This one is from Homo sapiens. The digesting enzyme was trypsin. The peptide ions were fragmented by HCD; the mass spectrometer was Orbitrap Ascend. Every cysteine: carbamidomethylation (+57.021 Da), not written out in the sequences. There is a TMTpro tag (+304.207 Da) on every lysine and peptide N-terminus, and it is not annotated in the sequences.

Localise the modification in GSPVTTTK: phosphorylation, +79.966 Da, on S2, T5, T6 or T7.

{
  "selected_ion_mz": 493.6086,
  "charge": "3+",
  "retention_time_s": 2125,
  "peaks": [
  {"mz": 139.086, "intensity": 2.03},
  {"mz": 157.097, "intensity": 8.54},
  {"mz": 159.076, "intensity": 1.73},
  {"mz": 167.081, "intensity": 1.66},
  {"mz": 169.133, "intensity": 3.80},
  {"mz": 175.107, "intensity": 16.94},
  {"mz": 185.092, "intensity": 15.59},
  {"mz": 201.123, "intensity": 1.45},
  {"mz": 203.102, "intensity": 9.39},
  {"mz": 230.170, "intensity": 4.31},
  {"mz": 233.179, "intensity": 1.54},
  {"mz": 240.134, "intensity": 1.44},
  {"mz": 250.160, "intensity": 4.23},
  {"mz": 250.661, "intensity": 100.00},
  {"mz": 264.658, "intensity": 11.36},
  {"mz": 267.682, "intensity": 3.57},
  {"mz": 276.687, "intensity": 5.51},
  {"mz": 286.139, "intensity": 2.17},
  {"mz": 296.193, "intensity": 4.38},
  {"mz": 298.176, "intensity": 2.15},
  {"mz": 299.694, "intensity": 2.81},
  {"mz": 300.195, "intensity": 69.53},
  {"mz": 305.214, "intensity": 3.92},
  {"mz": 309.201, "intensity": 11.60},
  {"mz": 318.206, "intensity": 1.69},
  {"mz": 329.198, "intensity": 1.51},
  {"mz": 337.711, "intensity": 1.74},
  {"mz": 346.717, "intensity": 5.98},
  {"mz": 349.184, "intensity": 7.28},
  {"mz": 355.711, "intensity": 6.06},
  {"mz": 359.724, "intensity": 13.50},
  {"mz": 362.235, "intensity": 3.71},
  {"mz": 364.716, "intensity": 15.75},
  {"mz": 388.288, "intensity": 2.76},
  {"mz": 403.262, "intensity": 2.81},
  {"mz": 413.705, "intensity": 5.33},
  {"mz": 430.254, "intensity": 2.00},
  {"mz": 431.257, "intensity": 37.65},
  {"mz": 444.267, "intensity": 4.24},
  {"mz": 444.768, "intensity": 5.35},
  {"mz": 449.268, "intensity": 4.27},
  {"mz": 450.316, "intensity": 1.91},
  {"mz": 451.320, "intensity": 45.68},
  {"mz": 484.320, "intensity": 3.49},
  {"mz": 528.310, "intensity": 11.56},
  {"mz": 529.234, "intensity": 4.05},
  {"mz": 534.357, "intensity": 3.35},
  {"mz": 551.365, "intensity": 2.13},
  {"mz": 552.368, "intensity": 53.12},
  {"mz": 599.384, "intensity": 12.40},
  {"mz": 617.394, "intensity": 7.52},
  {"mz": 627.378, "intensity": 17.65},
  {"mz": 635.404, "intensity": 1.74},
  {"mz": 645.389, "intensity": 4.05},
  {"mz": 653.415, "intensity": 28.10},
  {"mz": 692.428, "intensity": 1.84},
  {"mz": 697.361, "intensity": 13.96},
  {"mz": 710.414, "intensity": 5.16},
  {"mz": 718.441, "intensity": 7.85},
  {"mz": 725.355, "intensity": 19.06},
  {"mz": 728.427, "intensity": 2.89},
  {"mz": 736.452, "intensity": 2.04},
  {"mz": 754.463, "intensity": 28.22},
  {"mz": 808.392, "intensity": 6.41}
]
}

Take b2 at 529.234, b4 at 725.355 and y4 at 754.463: this evidence fits S2 and not T5. y3 at 653.415, b4 at 725.355 and y4 at 754.463: consistent with S2, not with T6. The ion evidence from y2 at 552.368, y3 at 653.415 and y4 at 754.463 matches a modified S2 and not a modification on T7. The modification is placed on S2, which gives GS(ph)PVTTTK.

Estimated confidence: firm, 99%
Peaks accounted for: y2-H2O(2+) = 267.682; y2(2+) = 276.687; internal PVT = 298.176; tag ion = 305.214; y3-H2O(2+) = 318.206; b1 = 362.235; b2-H3PO4 = 431.257; y1 = 451.320; b3-H3PO4 = 528.310; b2 = 529.234; y2-H2O = 534.357; y2 = 552.368; b4-H3PO4 = 627.378; y3-H2O = 635.404; y3 = 653.415; a4 = 697.361; b4 = 725.355; b5-H3PO4 = 728.427; y4-H2O = 736.452; y4 = 754.463; b5-H2O = 808.392